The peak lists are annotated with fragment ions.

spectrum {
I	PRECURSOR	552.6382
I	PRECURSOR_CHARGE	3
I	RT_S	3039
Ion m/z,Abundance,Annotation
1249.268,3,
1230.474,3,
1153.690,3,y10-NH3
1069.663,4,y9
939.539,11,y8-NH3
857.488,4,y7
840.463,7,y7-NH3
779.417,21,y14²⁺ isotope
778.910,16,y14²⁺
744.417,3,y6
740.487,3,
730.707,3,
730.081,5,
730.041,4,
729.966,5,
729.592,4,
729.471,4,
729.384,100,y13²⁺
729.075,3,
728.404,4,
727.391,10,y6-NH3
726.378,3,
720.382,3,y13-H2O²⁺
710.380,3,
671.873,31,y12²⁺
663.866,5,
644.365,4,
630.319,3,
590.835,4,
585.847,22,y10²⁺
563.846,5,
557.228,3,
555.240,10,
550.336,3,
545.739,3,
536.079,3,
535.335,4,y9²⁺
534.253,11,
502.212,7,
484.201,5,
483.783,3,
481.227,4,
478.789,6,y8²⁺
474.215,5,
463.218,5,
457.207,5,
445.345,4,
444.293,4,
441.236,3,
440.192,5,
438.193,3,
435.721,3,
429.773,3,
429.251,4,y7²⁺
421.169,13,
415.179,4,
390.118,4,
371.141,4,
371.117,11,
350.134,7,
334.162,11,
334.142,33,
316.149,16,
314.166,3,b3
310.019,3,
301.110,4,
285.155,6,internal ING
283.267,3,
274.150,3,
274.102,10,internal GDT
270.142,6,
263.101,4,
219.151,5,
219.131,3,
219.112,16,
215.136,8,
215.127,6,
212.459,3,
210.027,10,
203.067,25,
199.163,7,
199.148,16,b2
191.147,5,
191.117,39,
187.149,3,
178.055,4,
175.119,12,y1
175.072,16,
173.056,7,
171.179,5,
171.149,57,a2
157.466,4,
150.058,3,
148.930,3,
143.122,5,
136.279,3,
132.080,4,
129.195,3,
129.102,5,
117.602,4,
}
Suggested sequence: VVDGDTLVINGERIR
How sure: 0.99
Alternative assignments: nothing close
Modifications: none
Chemical formula: C70H122N22O24
Calculated monoisotopic mass: 1654.9002 Da
Mass error: -4.5 ppm
Intensity explained: 42%
Backbone bonds with an ion: 9 of 14
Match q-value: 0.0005
Taxon: Chlamydomonas reinhardtii
Precursor neutral mass: 1654.893 Da
Residues whose order the peaks leave open: G4-D5, N10-I14

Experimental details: This sample is of Chlamydomonas reinhardtii origin. Conditions of this sample: strain: CC-503 cw92 mt+; material: cells; extract: nuclear proteins; medium: TAP medium; time: 24 h. Proteolysis was carried out with trypsin. Mass spectrometer used: maXis.